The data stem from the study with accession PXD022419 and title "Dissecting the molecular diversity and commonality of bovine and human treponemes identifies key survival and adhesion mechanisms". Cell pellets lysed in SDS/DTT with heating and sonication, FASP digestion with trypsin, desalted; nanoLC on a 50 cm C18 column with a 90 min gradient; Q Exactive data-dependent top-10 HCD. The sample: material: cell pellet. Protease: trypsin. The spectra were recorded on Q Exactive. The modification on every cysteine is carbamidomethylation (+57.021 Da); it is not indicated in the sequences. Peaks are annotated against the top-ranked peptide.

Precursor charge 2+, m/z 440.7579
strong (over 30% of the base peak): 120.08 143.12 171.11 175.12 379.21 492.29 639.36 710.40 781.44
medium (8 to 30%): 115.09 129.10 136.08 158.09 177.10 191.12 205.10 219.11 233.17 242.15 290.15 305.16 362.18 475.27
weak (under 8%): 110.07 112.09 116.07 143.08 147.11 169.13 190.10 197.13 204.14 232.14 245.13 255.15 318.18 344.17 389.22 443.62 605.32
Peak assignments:
  120.08 imm F
  710.40 y6+
  171.11 b2+
  143.12 a2+
  492.29 y4+
  781.44 y7+
  175.12 y1+
  639.36 y5+
  379.21 y3+
  191.12 internal AF-CO
  362.18 y3-NH3+
  158.09 y1-NH3+
  475.27 y4-NH3+
  219.11 internal AF
  242.15 b3+
  115.09 internal AA-CO
  290.15 internal AAF
  305.16 y2-NH3+
  177.10 internal GF-CO
  205.10 internal GF
  389.22 b4+
  112.09 imm R-NH3
  318.18 internal FIG
  143.08 internal AA
Hits:
1. VAAFIGFR - near certain, 99%
Chemical formula: C43H65N11O9
Monoisotopic mass: 879.4967 Da
Explained intensity: 88%
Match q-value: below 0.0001
Protein: Xanthine dehydrogenase accessory protein XdhC (HMPREF9195_01585, A0AA87NQC5)
Protein positions: 120-127
Neutral mass: 879.501 Da